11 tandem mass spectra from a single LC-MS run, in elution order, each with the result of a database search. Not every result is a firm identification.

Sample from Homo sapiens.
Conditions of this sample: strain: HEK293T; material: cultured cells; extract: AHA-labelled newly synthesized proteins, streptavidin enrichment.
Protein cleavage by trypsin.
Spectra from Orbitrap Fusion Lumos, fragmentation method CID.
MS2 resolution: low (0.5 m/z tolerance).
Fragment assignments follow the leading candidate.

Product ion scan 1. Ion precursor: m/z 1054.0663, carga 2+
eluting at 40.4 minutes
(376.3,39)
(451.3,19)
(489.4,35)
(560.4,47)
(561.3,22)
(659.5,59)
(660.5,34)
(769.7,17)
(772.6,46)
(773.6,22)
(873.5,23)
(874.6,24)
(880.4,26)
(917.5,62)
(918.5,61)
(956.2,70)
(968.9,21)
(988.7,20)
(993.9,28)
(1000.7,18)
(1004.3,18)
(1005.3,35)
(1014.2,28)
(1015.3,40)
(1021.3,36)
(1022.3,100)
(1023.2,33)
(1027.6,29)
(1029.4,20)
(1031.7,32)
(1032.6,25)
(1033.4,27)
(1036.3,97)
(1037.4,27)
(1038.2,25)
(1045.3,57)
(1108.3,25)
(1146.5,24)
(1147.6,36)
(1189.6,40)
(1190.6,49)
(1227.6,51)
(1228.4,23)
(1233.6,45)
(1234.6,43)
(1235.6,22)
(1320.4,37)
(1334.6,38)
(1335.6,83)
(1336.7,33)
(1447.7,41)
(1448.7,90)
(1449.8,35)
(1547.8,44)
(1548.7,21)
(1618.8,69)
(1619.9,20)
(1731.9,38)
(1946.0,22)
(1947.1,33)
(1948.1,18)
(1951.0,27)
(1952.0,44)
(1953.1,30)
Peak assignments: 1033.4 y10; 1147.6 y12 +GG; 1234.6 y13 +S; 1335.6 y14 +T; 1448.7 y15 +L; 1547.8 y16 +V; 1618.8 y17 +A; 1731.9 y18 +I; 376.3 b1 +(tmtpro)-A; 489.4 b2 +I; 560.4 b3 +A; 659.5 b4 +V; 772.6 b5 +L; 873.5 b6 +T; 1189.6 b10; 1045.3 precursor-H2O 2+; 561.3 b3 M+1; 773.6 b5 M+1; 1235.6 y13 M+1; 1336.7 y14 M+1; 1449.8 y15 M+1; 1548.7 y16 M+1; 1619.9 y17 M+1
Candidate sequences:
#1 (tmtpro)-AIAVLTSGGDAQ(deam)GMNAAVR: weak
#2 (tmtpro)-AIAVLTSGGDAQGMN(deam)AAVR: weak
#3 (tmtpro)-AIAVLTSGGDAQGMNAAVR via the M+1 peak: very weak

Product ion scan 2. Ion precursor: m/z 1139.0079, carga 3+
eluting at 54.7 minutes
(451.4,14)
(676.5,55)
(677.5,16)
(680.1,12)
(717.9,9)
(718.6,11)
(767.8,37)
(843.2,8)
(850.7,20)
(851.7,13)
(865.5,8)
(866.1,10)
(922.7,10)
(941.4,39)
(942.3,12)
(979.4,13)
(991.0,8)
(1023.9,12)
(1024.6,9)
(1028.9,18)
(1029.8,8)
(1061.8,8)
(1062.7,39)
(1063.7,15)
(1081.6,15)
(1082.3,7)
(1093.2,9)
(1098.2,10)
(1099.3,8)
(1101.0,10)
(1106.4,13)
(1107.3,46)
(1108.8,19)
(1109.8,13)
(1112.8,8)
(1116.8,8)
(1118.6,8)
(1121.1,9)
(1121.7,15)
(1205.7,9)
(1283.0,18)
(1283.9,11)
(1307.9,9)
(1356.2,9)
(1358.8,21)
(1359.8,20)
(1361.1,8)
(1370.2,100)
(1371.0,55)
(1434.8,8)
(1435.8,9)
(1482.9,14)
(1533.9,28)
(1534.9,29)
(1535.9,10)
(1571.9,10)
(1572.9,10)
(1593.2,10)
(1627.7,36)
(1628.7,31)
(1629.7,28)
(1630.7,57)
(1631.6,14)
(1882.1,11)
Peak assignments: 451.4 y1 +K(tmtpro); 676.5 y3 +PQ; 1108.8 y4 +K(tmtpro); 1358.8 y6 +SY; 680.1 y6 2+; 1572.9 y8 +N(deam)V; 1882.1 y11 +PVL; 941.4 y11 2+; 991.0 y12 2+ +V; 1112.8 y15 2+ +GGE; 1283.0 y18 2+ +PDE; 850.7 b2 +(tmtpro)-LK(tmtpro); 1062.7 b4 +PD; 1434.8 b8; 717.9 b8 2+; 1533.9 b9 +V; 767.8 b9 2+; 865.5 b11 2+ +PV; 1370.2 b17 2+; 1482.9 b19 2+ +PQ; 677.5 y3 M+1; 851.7 b2 M+1; 1063.7 b4 M+1; 1109.8 y4 M+1; 1359.8 y6 M+1; 1534.9 b9 M+1
Candidate sequences:
#1 (tmtpro)-LK(tmtpro)PDEGGEVPVLN(deam)VSYK(tmtpro)PQK(tmtpro): weak
#2 (tmtpro)-LK(tmtpro)PDEGGEVPVLNVSYK(tmtpro)PQ(deam)K(tmtpro): very weak
The doubt is over which residue is modified.

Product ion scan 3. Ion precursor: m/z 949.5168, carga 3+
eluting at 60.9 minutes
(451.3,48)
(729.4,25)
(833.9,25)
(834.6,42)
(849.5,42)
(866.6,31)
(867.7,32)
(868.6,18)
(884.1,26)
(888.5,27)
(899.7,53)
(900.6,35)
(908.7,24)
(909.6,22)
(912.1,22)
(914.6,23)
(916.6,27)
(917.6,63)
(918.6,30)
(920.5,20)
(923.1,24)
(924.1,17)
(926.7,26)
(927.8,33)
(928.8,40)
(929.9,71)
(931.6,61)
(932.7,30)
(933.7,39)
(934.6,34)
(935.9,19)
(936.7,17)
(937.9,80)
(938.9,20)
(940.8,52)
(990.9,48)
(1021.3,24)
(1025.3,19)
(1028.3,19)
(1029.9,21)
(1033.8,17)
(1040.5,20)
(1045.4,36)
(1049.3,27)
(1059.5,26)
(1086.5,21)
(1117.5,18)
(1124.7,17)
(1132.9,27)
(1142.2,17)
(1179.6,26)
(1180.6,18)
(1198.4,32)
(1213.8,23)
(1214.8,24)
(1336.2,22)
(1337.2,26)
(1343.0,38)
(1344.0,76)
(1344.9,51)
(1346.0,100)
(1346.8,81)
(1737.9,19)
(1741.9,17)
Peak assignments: 451.3 y1 +K(tmtpro); 729.4 y3 +FM; 866.6 y4 +H; 1179.6 y7 +AIE; 928.8 y10 2+ +K(tmtpro)ED; 1086.5 y13 2+ +MPS; 834.6 b9 2+; 926.7 b11 2+ +AI; 990.9 b12 2+ +E; 1059.5 b13 2+ +H; 1132.9 b14 2+ +F; 1198.4 b15 2+ +M; 917.6 b11-H2O 2+; 1180.6 y7 M+1
Candidate sequences:
#1 (tmtpro)-LEQ(deam)MPSK(tmtpro)EDAIEHFMK(tmtpro): moderate
#2 (tmtpro)-LEQMPSK(tmtpro)EDAIEHFMK(tmtpro) via the M+1 peak: very weak
The extra dalton could be deamidation or an isotope peak.

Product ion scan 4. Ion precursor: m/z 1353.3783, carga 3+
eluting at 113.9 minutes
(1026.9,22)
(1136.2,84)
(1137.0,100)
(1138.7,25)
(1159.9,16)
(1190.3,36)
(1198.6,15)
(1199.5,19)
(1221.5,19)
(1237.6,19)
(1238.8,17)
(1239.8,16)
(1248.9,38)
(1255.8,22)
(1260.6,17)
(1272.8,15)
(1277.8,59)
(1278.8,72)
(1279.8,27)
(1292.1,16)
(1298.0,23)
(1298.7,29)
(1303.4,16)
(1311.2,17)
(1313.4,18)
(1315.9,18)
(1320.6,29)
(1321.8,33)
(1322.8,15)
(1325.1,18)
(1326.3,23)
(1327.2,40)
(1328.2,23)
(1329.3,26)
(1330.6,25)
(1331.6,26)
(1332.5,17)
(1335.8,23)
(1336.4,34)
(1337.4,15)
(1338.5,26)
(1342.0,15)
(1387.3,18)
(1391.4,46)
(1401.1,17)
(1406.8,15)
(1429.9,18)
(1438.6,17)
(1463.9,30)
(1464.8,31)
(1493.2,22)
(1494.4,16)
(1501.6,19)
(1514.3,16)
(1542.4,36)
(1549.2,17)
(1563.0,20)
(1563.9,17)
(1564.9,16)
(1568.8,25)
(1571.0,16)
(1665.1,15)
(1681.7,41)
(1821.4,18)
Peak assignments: 1277.8 y12; 1406.8 y13 +E; 1463.9 y14 +G; 1563.0 y15 +V; 1681.7 b12; 1198.6 b20 2+; 1298.0 b22 2+ +VV; 1326.3 b23 2+ +G; 1563.9 y15 M+1
Candidate sequences:
#1 (tmtpro)-ILTVEDHYYEGGIGEAVSSAVVGEPGITVTHLAVNR via the M+1 peak: weak

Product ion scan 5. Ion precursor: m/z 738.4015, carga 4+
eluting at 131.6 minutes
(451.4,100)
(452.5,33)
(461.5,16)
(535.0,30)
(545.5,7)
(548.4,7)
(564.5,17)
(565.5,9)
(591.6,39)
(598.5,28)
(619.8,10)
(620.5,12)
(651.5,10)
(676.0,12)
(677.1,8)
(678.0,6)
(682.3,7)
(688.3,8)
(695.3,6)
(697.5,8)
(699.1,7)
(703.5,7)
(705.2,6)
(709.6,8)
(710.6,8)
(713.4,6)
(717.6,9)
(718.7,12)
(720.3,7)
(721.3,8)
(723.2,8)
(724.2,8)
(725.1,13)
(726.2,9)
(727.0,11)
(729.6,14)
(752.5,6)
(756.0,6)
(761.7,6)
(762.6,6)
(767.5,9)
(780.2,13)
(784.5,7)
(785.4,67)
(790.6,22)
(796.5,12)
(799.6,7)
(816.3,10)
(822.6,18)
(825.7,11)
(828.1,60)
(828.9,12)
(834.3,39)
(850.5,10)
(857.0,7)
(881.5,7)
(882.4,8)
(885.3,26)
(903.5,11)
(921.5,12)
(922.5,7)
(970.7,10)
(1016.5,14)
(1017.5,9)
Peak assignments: 451.4 y1 +K(tmtpro); 564.5 y2 +I; 651.5 y3 +S; 799.6 y11 2+; 885.3 y13 2+ +GN; 850.5 b5; 921.5 b6 +A; 591.6 b8 2+ +FL; 970.7 b15 2+; 762.6 y4-H2O; 903.5 b6-H2O; 452.5 y1 M+1; 922.5 b6 M+1
Candidate sequences:
#1 (tmtpro)-SPPYTAFLGNLPYDVTEESIK(tmtpro) via the M+1 peak: strong

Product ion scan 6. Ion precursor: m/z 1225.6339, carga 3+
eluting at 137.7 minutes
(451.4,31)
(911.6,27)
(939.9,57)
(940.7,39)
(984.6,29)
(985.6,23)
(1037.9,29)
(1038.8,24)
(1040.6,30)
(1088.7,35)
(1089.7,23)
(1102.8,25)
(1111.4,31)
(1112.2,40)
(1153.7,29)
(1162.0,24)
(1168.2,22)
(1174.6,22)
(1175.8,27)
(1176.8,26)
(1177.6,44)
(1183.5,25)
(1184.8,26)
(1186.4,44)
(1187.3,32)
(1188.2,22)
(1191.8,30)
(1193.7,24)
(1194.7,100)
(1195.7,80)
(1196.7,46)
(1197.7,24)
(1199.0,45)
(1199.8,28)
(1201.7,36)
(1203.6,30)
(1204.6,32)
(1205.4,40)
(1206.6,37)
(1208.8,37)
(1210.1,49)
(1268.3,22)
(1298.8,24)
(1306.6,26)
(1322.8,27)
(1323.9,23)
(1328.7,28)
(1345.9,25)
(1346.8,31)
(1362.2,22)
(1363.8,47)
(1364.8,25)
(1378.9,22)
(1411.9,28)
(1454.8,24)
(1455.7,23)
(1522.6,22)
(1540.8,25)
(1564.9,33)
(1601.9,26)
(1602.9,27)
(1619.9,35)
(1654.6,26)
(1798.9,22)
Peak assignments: 984.6 y8; 1194.7 y10 +PL; 1454.8 y12 +MQ(deam); 1601.9 y13 +F; 1177.6 y20 2+; 939.9 b13 2+; 1037.9 b15 2+ +PV; 1111.4 b16 2+ +F; 1306.6 y11-NH3; 1204.6 b7-H2O; 985.6 y8 M+1; 1195.7 y10 M+1; 1455.7 y12 M+1; 1602.9 y13 M+1
Candidate sequences:
#1 (tmtpro)-YINFEHNVAGQWNPVFMQ(deam)PLPEEEIVIR: very weak
#2 (tmtpro)-YINFEHNVAGQWN(deam)PVFMQPLPEEEIVIR: very weak
#3 (tmtpro)-YINFEHNVAGQ(deam)WNPVFMQPLPEEEIVIR: very weak
#4 (tmtpro)-YINFEHNVAGQWNPVFMQPLPEEEIVIR via the M+1 peak: very weak

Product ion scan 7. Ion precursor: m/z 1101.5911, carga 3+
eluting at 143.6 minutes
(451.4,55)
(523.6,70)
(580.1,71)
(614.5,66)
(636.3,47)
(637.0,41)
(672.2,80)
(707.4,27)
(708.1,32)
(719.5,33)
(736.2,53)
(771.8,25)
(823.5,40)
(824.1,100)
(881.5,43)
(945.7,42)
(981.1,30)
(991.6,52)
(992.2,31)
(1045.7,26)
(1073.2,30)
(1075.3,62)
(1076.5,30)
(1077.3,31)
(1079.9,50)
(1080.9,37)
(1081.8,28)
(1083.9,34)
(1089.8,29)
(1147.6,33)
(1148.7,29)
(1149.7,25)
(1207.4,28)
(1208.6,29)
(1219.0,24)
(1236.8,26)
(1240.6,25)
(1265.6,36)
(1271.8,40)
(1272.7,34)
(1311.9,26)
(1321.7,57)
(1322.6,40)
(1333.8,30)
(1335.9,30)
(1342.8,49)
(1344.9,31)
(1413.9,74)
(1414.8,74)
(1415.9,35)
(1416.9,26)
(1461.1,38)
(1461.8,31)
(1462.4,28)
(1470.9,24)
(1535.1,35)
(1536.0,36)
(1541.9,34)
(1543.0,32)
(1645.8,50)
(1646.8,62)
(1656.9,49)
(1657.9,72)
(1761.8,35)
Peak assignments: 451.4 y1 +K(tmtpro); 614.5 y2 +Y; 1321.7 y9; 1646.8 y12 +PN(deam)L; 824.1 y12 2+; 1761.8 y13 +D; 881.5 y13 2+; 945.7 y15 2+ +GA; 981.1 y16 2+ +A; 1073.2 y18 2+ +LA; 719.5 b4; 1045.7 b7 +VQV; 1271.8 b9 +LL; 1342.8 b10 +A; 1413.9 b11 +A; 707.4 b11 2+; 1470.9 b12 +G; 1541.9 b13 +A; 771.8 b13 2+; 1656.9 b14 +D; 991.6 b17 2+ +PN(deam)L; 1208.6 b21 2+; 1272.7 b9 M+1; 1322.6 y9 M+1; 1414.8 b11 M+1; 1543.0 b13 M+1
Candidate sequences:
#1 (tmtpro)-NNSVVQVLLAAGADPN(deam)LGDDFSSVYK(tmtpro): moderate
#2 (tmtpro)-NNSVVQVLLAAGADPNLGDDFSSVYK(tmtpro) via the M+1 peak: very weak
The extra dalton could be deamidation or an isotope peak.

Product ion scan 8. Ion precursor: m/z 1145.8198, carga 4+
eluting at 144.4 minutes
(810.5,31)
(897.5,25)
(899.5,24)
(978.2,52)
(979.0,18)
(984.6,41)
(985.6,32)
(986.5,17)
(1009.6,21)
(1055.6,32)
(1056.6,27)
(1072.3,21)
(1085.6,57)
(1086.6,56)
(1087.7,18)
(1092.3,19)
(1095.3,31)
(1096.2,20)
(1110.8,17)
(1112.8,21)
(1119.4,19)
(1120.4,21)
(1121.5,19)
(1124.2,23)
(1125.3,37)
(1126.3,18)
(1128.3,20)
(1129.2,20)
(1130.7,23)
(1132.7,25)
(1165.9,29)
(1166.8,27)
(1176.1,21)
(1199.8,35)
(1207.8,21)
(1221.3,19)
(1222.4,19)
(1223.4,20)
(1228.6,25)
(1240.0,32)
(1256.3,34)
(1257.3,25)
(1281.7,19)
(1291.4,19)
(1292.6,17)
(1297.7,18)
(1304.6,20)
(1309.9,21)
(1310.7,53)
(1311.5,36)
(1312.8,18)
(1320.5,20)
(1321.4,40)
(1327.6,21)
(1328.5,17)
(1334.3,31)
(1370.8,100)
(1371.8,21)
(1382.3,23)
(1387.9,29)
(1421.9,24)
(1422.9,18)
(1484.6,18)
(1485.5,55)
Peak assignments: 810.5 y7; 897.5 y8 +S; 984.6 y9 +S; 1055.6 y10 +A; 1297.7 y12 +EI; 899.5 b5; 1085.6 b6 +W; 1310.7 b8 +PQ; 978.2 b11 2+ +PDK(tmtpro); 1092.3 b13 2+ +PM; 1165.9 b14 2+ or y28 3+; 985.6 y9 M+1; 1056.6 y10 M+1; 1311.5 b8 M+1
Candidate sequences:
#1 (tmtpro)-GFDFQWPQPDK(tmtpro)PMFFYVTQGQEEIASSGTSYLNR via the M+1 peak: moderate

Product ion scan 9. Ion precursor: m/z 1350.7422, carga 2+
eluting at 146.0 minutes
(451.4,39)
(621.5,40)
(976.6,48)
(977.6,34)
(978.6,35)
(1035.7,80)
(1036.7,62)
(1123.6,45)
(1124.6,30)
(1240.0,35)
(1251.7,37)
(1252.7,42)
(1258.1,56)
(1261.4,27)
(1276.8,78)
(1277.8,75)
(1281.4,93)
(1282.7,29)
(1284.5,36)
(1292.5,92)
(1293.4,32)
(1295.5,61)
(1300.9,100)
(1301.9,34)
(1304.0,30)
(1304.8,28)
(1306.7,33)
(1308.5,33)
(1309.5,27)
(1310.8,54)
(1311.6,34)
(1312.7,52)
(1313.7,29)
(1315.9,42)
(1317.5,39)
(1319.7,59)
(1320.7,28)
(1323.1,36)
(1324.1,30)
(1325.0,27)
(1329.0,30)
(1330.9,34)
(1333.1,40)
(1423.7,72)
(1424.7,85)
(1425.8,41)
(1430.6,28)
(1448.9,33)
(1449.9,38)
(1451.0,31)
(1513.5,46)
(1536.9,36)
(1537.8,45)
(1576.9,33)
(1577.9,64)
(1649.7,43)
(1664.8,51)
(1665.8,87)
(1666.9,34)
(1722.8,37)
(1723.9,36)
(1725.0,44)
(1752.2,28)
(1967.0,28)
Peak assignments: 451.4 y1 +K(tmtpro); 621.5 y3 +GL; 978.6 y6 +PLF; 1035.7 y7 +G; 1276.8 y9 +LQ; 1448.9 y11 +GD; 1576.9 y13 +GA; 976.6 b6; 1123.6 b7 +F; 1251.7 b9 +GA; 1423.7 b11 +GD; 1536.9 b12 +L; 1664.8 b13 +Q; 977.6 b6 M+1; 1036.7 y7 M+1; 1124.6 b7 M+1; 1277.8 y9 M+1
Candidate sequences:
#1 (tmtpro)-GWGELEFGAGDLQGPLFGLK(tmtpro) via the M+1 peak: strong
#2 (tmtpro)-GWGELEFGAGDLQ(deam)GPLFGLK(tmtpro): very weak
The extra dalton could be deamidation or an isotope peak.

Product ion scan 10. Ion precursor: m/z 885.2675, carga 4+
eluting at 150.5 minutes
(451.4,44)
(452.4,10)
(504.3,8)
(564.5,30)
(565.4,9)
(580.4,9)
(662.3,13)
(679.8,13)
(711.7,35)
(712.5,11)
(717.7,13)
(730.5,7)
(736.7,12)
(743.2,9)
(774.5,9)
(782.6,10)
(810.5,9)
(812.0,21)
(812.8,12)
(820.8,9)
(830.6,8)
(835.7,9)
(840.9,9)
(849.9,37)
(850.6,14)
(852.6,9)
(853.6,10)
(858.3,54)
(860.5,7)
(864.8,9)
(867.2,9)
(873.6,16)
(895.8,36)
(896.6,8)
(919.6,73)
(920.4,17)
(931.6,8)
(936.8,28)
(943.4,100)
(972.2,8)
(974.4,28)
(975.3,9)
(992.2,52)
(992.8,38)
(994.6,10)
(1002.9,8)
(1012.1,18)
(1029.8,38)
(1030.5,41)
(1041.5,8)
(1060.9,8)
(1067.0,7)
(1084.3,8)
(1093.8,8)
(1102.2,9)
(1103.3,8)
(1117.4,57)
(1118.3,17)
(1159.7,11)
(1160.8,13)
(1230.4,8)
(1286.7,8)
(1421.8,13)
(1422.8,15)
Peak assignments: 451.4 y1 +K(tmtpro); 564.5 y2 +I; 711.7 y3 +F; 782.6 y4 +A; 853.6 y5 +A; 873.6 b6; 1117.4 b18 2+; 452.4 y1 M+1; 565.4 y2 M+1; 712.5 y3 M+1
Candidate sequences:
#1 (tmtpro)-SPSSPLQQQQVLSILHANPQLLAAFIK(tmtpro) via the M+1 peak: weak
#2 (tmtpro)-SPSSPLQQQQ(deam)VLSILHANPQLLAAFIK(tmtpro): very weak
#3 (tmtpro)-SPSSPLQQQQVLSILHAN(deam)PQLLAAFIK(tmtpro): very weak
#4 (tmtpro)-SPSSPLQQQ(deam)QVLSILHANPQLLAAFIK(tmtpro): very weak

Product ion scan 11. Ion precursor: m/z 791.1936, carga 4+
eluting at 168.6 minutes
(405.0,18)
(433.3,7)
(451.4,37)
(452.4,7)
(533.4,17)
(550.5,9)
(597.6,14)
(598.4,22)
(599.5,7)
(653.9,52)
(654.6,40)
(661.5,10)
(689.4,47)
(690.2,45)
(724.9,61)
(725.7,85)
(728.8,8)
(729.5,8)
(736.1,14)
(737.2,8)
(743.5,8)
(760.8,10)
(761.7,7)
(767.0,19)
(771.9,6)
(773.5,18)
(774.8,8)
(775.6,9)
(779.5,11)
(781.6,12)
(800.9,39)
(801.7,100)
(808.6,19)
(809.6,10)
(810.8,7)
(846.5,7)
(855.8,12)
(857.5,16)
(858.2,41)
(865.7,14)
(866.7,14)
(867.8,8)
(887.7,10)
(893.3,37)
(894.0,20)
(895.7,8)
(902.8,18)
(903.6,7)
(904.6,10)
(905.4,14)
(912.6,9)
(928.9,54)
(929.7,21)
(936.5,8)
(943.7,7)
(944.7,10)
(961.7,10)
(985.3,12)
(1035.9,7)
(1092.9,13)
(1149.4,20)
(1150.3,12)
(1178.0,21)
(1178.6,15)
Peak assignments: 451.4 y1 +K(tmtpro); 598.4 y2 +F; 865.7 y5 +GPL; 800.9 y11 2+; 857.5 y12 2+ +I; 893.3 y13 2+ +A; 928.9 y14 2+ +A; 985.3 y15 2+ +L; 661.5 b3 +(tmtpro)-QDI; 936.5 b5 +FQ; 781.6 b11 2+; 1035.9 b15 2+; 1149.4 b17 2+ +NI; 961.7 y6-NH3; 405.0 y4 2+ or b4 2+; 808.6 y4 or b4; 1092.9 b16 2+ or y7; 1178.0 y18 2+ or b18 2+; 452.4 y1 M+1; 599.5 y2 M+1
Candidate sequences:
#1 (tmtpro)-QDIFQEQLAAIPEFLNIGPLFK(tmtpro) with a sodium ion in place of a proton (+21.982 Da) (unlocalised): strong